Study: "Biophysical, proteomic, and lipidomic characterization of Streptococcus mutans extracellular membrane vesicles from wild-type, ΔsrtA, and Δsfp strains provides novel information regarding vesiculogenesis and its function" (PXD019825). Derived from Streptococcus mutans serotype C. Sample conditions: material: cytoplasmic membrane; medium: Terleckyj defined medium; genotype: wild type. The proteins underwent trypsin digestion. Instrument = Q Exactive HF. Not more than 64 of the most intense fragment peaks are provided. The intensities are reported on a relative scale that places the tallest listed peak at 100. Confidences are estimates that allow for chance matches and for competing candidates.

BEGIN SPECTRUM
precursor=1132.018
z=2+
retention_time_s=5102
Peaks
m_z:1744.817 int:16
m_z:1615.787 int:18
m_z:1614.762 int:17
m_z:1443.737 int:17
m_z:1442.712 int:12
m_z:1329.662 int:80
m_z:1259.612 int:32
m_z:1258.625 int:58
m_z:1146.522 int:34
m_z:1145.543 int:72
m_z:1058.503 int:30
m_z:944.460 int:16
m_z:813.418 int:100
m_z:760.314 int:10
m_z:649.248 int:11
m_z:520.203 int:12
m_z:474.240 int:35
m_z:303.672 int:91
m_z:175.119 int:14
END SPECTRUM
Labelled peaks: 175.119 -> y1 +R, 474.240 -> y4 +NAN, 813.418 -> y7 +PEI, 944.460 -> y8 +M, 1058.503 -> y9 +N, 1145.543 -> y10 +S, 1258.625 -> y11 +L, 1329.662 -> y12 +A, 1614.762 -> y15 +GDI, 520.203 -> b4, 649.248 -> b5 +E
Match: FDQEEGDIALSNMPEINANR
Match confidence: firm, 99%
Modified residues: none
Formula: C94H147N27O36S
Matched intensity: 66%
Backbone bonds with an ion: 10 of 19
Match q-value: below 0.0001
Protein match: Aminopeptidase (IGS65_002615, A0AAX1K4D9)
Residues: 147-166
Species: Streptococcus mutans
Precursor neutral mass: 2262.021 Da
Stretches of unproven order: F1-E4, G6-I8, P14-I16, N17-N19